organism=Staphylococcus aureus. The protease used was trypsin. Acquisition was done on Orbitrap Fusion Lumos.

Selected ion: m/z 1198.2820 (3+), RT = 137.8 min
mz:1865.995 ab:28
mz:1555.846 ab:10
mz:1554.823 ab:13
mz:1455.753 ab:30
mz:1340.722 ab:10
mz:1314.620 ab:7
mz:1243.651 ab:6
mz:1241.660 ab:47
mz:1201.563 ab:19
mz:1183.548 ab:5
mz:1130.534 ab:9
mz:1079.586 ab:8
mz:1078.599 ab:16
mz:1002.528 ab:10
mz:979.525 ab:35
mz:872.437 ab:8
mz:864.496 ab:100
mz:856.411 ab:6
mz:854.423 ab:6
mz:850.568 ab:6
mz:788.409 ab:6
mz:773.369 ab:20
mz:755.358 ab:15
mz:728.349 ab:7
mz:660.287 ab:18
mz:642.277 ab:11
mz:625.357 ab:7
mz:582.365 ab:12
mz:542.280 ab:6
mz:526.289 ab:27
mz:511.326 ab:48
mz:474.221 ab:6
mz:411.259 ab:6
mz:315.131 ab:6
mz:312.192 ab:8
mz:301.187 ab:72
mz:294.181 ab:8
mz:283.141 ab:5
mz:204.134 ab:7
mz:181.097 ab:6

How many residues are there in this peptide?
A total of 35 residues.

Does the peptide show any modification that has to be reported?
None to report.

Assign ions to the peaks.
204.134 y2 | 301.187 y3 | 511.326 y5 | 582.365 y6 | 864.496 y9 | 979.525 y10 | 1078.599 y11 | 1241.660 y12 | 1340.722 y13 | 1455.753 y14 | 1554.823 y15 | 1865.995 y18 | 474.221 b5 | 660.287 b7 | 773.369 b8 | 872.437 b9 | 1130.534 b11 | 1201.563 b12 | 642.277 b7-H2O | 755.358 b8-H2O | 854.423 b9-H2O | 1183.548 b12-H2O | 283.141 internal-PNA | 294.181 internal-PTI-H2O | 312.192 internal-PTI | 315.131 internal-AQD | 411.259 internal-VPTI | 526.289 internal-PTIVD | 625.357 internal-PTIVDV

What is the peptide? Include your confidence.
SASEVDAIVEEALAQDVPTIVDVYVDPNAAPLPGK
Probability: 99%

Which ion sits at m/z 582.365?
The peak at m/z 582.365 belongs to y6, i.e. the last 6 residues (APLPGK), charge 1+.

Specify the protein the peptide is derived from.
Pyruvate oxidase (EQ90_03115, A0A2C9TPE6), residues 506 to 540; number of other genes with the same peptide: 8.

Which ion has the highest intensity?
Ion y9 is the peak at m/z 864.496: the last 9 residues (PNAAPLPGK), charge 1+.

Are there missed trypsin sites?
It has none.